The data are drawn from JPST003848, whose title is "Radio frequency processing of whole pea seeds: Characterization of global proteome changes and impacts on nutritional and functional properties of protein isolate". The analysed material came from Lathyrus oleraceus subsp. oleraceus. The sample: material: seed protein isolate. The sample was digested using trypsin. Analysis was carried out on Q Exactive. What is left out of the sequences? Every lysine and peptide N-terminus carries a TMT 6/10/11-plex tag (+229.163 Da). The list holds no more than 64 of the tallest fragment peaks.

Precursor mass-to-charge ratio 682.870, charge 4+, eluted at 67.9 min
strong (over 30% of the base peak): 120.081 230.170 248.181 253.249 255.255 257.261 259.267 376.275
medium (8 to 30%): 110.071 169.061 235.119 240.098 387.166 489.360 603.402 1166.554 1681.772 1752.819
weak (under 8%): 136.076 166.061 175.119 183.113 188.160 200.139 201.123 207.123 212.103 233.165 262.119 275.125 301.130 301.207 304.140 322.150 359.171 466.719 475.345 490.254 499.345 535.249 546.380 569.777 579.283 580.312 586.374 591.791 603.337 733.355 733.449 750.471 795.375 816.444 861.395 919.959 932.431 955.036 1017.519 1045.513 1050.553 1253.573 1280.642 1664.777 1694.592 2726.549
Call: AN(-nh3)AFLSPHHYDSEAILFNIK
ID confidence: 70%
Competing matches: anything else 30%
Neutral mass: 2727.451 Da
What each peak is: 376.275 (y1) | 489.360 (y2) | 603.402 (y3) | 750.471 (y4) | 301.207 (b1) | 816.444 (b6) | 1050.553 (b8) | 733.355 (b11²⁺) | 1681.772 (b13) | 1752.819 (b14) | 586.374 (y3-NH3) | 733.449 (y4-NH3) | 304.140 (int(SPH-H2O)) | 322.150 (int(SPH)) | 110.071 (imm(H)) | 120.081 (imm(F)) | 136.076 (imm(Y)) | 230.170 (tag ion)